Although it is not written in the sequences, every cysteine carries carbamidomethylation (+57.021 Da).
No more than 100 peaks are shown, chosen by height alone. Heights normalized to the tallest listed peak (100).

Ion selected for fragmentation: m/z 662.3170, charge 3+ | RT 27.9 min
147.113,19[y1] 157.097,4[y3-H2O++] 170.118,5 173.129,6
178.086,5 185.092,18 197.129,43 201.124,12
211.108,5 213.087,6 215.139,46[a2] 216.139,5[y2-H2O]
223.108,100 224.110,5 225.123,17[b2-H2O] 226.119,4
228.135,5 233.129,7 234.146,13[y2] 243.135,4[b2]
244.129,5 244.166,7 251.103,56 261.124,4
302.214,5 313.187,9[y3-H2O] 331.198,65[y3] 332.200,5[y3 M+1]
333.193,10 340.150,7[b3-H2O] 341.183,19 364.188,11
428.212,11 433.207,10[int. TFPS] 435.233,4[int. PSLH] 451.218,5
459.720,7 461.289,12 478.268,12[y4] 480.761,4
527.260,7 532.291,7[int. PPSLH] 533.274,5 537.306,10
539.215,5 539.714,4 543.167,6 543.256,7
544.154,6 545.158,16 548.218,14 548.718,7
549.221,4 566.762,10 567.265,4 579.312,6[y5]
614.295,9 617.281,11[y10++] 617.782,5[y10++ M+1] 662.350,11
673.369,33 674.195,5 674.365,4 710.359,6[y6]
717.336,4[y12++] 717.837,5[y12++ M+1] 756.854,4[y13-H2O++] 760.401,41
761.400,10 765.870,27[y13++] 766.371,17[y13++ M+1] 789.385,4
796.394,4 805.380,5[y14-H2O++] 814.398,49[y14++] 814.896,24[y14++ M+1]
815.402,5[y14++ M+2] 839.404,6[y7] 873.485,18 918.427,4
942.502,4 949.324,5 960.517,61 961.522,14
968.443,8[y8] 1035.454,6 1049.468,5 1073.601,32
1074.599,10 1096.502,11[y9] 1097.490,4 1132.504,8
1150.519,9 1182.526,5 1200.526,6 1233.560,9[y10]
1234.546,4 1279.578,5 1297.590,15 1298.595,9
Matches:
  EIDPPSLHQEEMTFPSK: 99%
Modifications: none
Molecular formula: C87H133N21O30S
Calculated monoisotopic mass: 1983.9248 Da
Share of listed intensity explained: 34%
Backbone bonds with an ion: 14 of 16
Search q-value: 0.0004
Precursor neutral mass: 1983.929 Da
Order not shown by the fragments: E1-I2, S6-L7

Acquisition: Sample: Ursus arctos arctos. Conditions of this sample: material: blood plasma (EDTA); extract: 50K MWCO filter permeate. Proteolysis was carried out with trypsin. Fragmentation: HCD; instrument: Q Exactive HF.